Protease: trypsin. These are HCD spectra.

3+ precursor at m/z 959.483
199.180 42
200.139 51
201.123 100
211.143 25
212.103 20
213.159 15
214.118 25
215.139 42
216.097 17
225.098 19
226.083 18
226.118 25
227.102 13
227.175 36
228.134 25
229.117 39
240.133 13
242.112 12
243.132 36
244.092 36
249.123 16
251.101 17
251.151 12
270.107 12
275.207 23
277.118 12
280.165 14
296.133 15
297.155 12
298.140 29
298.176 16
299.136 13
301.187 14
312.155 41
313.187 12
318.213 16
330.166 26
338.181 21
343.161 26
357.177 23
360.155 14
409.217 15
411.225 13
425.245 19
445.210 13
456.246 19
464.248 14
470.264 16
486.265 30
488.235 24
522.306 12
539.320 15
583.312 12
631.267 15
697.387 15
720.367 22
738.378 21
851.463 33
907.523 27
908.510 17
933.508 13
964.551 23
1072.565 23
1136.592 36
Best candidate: no reliable match